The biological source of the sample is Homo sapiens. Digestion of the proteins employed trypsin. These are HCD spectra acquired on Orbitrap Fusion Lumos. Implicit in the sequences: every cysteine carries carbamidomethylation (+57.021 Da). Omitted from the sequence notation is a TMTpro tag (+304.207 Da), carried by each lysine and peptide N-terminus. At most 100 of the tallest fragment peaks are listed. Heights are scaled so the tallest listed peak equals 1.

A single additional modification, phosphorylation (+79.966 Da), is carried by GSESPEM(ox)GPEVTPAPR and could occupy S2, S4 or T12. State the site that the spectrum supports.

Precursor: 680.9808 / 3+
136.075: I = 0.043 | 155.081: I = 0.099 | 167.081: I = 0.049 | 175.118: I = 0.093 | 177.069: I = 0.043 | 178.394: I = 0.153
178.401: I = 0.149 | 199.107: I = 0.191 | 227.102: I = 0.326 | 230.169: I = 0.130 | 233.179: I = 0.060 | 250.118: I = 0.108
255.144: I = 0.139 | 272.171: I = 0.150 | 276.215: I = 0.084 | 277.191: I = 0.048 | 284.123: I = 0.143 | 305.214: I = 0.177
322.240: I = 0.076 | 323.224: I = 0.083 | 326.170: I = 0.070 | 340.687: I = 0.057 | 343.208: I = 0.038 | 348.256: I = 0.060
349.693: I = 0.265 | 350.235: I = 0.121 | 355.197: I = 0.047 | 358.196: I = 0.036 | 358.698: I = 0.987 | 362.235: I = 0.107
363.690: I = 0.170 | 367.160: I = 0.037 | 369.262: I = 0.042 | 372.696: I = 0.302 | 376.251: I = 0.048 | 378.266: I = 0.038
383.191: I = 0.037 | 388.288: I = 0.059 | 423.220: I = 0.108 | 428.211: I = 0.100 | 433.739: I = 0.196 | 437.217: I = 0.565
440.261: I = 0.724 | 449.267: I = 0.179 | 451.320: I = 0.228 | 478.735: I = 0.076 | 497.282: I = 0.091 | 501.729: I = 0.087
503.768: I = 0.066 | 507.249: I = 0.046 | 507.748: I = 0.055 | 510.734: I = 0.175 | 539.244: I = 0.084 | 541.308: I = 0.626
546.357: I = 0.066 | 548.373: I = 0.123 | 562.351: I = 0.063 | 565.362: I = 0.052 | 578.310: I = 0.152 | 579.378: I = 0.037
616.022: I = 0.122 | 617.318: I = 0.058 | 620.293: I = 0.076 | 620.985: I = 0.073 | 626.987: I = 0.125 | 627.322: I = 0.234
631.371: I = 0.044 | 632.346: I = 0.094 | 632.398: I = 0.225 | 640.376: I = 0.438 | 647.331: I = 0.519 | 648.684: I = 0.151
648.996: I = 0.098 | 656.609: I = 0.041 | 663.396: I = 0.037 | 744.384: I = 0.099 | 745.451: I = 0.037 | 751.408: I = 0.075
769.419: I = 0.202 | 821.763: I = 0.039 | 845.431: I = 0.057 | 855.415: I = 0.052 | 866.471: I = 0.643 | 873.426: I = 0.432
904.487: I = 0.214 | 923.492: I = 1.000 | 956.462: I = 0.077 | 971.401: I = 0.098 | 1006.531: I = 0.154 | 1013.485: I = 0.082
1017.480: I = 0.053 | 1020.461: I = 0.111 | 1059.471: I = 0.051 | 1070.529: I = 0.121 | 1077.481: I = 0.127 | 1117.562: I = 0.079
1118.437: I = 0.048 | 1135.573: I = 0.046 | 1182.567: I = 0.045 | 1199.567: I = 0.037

site: S4 | peptide: GSES(ph)PEM(ox)GPEVTPAPR. A fit to b2 at 449.267 and b3 at 578.310 is obtained with S4 and not with S2. Agreement with y5 at 541.308, y8 at 866.471 and y9 at 923.492 is found for S4 but not for T12.

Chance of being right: 99%
Assignments: y1 at 175.118, y2 at 272.171, y3 at 343.208, y4 at 440.261, y5 at 541.308, y6 at 640.376, y7 at 769.419, y8 at 866.471, y8 2+ at 433.739, y9 at 923.492, y10 at 1070.529, y11 at 1199.567, b1 at 362.235, b2 at 449.267, b3 at 578.310, b6 at 971.401, b7 at 1118.437, y2-NH3 at 255.144, y7-H2O at 751.408, y10-CH4SO at 1006.531, y11-CH4SO at 1135.573, b4-H3PO4 at 647.331, b5-H3PO4 at 744.384, b6-H3PO4 at 873.426, b7-H3PO4 at 1020.461, b8-H3PO4 at 1077.481, int GP at 155.081, int TP at 199.107, int PE at 227.102, int GPE at 284.123, int PEV at 326.170, int GPEV at 383.191, tag ion at 305.214